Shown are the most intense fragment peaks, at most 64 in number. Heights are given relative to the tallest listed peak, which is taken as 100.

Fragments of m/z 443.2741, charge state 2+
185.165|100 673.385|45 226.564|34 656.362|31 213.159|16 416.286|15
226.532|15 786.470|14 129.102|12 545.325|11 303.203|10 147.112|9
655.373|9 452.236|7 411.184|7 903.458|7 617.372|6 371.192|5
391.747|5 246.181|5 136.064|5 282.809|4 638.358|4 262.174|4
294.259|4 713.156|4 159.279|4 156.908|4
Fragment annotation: 147.112 is y1 +K; 246.181 is y2 +V; 303.203 is y3 +G; 416.286 is y4 +L; 545.325 is y5 +E; 673.385 is y6 +Q; 786.470 is y7 +I; 213.159 is b2 +VI; 129.102 is y1-18; 655.373 is y6-18; 656.362 is y6-17; 185.165 is a2; 371.192 is int. IQE
First choice: VIQELGVK (0.99)
Theoretical neutral mass: 884.5331 Da | Matched intensity: 71% | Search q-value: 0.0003 | Source protein: Purine nucleoside phosphorylase (SAMN02745226_00481, A0A1M7S540) | Organism: Fervidobacterium gondwanense

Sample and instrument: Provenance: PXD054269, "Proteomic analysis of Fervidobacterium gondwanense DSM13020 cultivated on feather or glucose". This sample is of Fervidobacterium gondwanense DSM 13020 origin. Sample conditions: strain: DSM 13020; genome: CP126501. Digestion of the proteins employed trypsin. The experiment used Orbitrap Exploris 480 as its mass spectrometer.